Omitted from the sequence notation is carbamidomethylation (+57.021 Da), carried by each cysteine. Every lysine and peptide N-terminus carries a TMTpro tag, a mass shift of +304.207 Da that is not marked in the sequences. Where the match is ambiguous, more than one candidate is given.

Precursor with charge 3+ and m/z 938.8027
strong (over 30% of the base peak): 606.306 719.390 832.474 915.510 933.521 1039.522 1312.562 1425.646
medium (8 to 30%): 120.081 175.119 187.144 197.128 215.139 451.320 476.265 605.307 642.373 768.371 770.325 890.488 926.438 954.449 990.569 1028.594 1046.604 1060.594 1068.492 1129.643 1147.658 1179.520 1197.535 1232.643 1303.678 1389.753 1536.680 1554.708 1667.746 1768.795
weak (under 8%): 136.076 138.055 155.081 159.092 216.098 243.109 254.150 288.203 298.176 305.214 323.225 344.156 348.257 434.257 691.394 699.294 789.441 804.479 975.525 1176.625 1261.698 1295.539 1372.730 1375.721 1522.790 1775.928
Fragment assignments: 136.076 = immonium Y; 159.092 = immonium W; 175.119 = y1; 187.144 = internal IT-CO; 197.128 = internal IT-H2O; 215.139 = internal IT; 216.098 = internal TN; 243.109 = internal NQ; 288.203 = y2; 305.214 = cleaved tag; 344.156 = internal TNQ; 434.257 = b1; 476.265 = y4; 605.307 = y5; 606.306 = b3; 691.394 = a4; 719.390 = b4; 768.371 = y6; 804.479 = a5; 832.474 = b5; 915.510 = b6-H2O; 933.521 = b6; 954.449 = y7; 1028.594 = b7-H2O; 1046.604 = b7; 1068.492 = y8; 1129.643 = b8-H2O; 1147.658 = b8; 1179.520 = y9-H2O; 1197.535 = y9; 1261.698 = b9; 1295.539 = y10-NH3; 1312.562 = y10; 1372.730 = b10-NH3; 1389.753 = b10; 1425.646 = y11; 1536.680 = y12-NH3; 1667.746 = y13; 1768.795 = y14
Interpretation: EGDIITLTNQIDENWYEGMLR (confidence 0.99)
PTMs: only the fixed ones
Elemental formula: C117[13C]7H193N29[15N]2O41S
Theoretical neutral mass: 2813.3867 Da
Precursor error: -0.1 ppm
Bonds covered: 18 of 20
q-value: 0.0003
From protein: Endophilin-A3 (Sh3gl3, O35180)
Residues: 308-328

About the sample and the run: The sample is from Rattus norvegicus. Sample details: material: hippocampus; time: young adult (8 weeks old at start); tmt mix: ethanol gavage and water gavage rats; fraction: 19. The digest was prepared with trypsin. Acquired on Q Exactive HF.